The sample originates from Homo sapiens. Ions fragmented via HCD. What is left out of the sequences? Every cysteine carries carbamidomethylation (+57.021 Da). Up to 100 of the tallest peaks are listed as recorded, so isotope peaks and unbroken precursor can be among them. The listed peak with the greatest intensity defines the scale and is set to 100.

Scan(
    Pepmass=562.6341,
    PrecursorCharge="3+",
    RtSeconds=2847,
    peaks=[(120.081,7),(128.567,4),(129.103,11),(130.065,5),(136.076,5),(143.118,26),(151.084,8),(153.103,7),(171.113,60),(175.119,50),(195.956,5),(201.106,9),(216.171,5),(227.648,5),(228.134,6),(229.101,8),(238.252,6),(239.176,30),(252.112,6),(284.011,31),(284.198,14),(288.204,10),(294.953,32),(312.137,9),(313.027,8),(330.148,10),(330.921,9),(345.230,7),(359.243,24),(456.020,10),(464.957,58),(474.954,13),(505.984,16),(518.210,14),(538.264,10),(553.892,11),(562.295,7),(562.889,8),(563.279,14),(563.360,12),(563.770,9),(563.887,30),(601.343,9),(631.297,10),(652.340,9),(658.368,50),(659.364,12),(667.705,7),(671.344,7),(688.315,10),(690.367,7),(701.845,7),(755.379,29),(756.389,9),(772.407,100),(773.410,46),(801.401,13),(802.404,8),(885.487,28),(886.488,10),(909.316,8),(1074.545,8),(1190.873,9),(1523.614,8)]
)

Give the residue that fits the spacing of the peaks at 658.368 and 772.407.
A difference of 114.039 is observed; it matches asparagine (N), residue mass 114.043.

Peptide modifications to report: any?
No modifications to list.

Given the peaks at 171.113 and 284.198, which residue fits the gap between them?
Taking the difference yields 113.085, in agreement with leucine or isoleucine (L/I), residue mass 113.084.

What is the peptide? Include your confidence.
VAIPMTGMINGNQAIR
Probability: 99%

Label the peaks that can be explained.
y1+ 175.119, y2+ 288.204, y3+ 359.243, y5+ 601.343, y6+ 658.368, y7+ 772.407, y8+ 885.487, y13++ 701.845, b2+ 171.113, b3+ 284.198, b8+ 801.401, y7-NH3+ 755.379, b2-H2O+ 153.103, b7-H2O+ 652.340, a2+ 143.118, a8+ 773.410, internal PM-CO 201.106, internal IN 228.134, internal PM 229.101, internal PMT-H2O 312.137, internal PMT 330.148, internal PMTGM 518.210, internal PMTGMI 631.297, y7-NH3+ 13C 756.389, b8+ 13C 802.404, y8+ 13C 886.488

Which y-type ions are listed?
y1, y2, y3, y5, y6, y7, y8 and y13.

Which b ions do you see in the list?
b2, b3 and b8.

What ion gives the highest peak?
The signal at m/z 772.407 is annotated y7+: the last 7 residues (NGNQAIR), charge 1+.

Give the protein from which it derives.
Bcl-2-like protein 15 (BCL2L15, Q5TBC7), residues 134 to 149.